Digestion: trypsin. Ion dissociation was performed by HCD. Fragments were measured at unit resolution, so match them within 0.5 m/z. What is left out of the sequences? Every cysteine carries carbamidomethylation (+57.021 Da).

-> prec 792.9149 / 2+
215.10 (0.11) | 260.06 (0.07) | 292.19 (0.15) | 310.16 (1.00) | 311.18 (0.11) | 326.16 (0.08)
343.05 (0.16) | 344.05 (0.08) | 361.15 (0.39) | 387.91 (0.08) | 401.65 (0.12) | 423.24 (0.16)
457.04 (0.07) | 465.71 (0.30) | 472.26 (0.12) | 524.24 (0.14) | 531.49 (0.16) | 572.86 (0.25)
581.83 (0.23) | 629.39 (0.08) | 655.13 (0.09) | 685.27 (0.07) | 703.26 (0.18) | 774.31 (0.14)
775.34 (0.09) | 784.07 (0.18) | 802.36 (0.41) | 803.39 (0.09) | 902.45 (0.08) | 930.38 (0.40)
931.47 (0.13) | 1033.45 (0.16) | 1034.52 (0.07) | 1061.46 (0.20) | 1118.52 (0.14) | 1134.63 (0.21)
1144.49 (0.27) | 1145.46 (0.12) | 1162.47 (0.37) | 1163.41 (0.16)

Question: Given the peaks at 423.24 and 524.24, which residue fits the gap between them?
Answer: The residue matching the gap of 101.00 is threonine (T), residue mass 101.05.

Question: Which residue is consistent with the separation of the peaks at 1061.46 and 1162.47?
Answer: With a residue mass of 101.05, threonine (T) matches the gap of 101.01.

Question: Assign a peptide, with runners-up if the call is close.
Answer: GFRPGSTVQMTIYK
Confidence in the match: 99%
Runners-up: none

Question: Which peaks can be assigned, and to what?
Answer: y_2 310.16, y_3 423.24, y_4 524.24, b_3 361.15, b_7 703.26, b_8 802.36, b_8(2+) 401.65, b_9 930.38, b_9(2+) 465.71, b_10 1061.46, b_11 1162.47, b_11(2+) 581.83, y_2-H2O 292.19, b_3-H2O 343.05, b_7-H2O 685.27, b_11-H2O 1144.49, a_9 902.45, a_10 1033.45, prec-H2O(2+) 784.07, b_8 M+1 803.39, b_9 M+1 931.47, b_11 M+1 1163.41

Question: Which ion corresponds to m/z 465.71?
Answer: m/z 465.71 is b_9(2+): the first 9 residues (GFRPGSTVQ), charge 2+.